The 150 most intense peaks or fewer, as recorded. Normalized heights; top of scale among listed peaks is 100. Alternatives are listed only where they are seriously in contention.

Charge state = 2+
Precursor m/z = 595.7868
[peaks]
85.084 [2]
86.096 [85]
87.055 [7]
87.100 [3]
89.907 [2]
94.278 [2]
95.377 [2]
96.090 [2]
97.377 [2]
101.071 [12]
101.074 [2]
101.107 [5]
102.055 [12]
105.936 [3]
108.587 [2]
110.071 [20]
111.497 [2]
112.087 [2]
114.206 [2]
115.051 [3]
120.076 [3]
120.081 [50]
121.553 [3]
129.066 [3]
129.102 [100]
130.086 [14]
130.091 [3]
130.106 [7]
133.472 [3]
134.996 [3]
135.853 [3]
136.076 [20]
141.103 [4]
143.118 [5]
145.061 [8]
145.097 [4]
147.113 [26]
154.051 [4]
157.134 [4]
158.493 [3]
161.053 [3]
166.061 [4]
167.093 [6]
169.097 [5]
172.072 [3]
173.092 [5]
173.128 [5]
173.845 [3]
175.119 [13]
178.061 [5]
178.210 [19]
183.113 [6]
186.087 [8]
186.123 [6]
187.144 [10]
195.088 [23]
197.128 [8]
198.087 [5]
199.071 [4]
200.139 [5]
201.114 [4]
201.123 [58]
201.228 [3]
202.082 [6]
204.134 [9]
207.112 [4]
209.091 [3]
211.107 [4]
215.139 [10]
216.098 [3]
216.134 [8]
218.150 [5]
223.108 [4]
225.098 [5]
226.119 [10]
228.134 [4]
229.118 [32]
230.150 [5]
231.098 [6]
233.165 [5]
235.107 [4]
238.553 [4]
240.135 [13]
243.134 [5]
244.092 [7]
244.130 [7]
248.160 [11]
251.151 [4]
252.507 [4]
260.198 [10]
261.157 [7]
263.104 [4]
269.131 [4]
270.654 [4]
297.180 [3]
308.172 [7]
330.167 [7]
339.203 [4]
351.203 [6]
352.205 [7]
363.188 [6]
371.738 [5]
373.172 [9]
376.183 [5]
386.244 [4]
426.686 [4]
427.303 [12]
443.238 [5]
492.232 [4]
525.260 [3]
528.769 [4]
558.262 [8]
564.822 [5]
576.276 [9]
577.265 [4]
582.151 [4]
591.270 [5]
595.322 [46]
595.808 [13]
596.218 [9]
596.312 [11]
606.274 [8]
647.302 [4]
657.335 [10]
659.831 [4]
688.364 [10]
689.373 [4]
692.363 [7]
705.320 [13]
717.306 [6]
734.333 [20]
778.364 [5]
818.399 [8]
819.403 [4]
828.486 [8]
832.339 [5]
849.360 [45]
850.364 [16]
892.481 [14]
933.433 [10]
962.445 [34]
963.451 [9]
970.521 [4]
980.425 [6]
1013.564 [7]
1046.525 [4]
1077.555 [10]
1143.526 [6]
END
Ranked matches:
1. N(deam)LLDQNEDTK: more likely than not
2. NLLDQNEDTK at M+1: less likely
The extra dalton could be deamidation or an isotope peak.
Precursor neutral mass: 1189.559 Da
Assignments for the leading candidate: 86.096 Imm-L/I, 87.055 Imm-N, 87.100 Imm-L/I M+1, 101.071 Imm-Q, 101.107 Imm-K, 102.055 Imm-E, 129.102 y1-H2O, 130.086 y1-NH3, 130.106 y1-H2O M+1, 147.113 y1, 201.123 a2, 211.107 b2-H2O, 229.118 b2, 230.150 y2-H2O, 248.160 y2, 363.188 y3, 492.232 y4, 606.274 y5, 717.306 y6-NH3, 734.333 y6, 832.339 y7-NH3, 849.360 y7, 850.364 y7 M+1, 962.445 y8, 963.451 y8 M+1

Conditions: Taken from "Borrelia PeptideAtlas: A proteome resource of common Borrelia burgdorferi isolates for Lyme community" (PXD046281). Sampled organism(s): Borreliella burgdorferi. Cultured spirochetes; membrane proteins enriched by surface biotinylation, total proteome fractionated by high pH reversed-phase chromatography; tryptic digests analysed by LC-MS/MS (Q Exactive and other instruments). Sample conditions: run type: fraction series; strain: B31-5A4; extract: total proteome, high pH reversed-phase fractionation; fraction: fraction 5.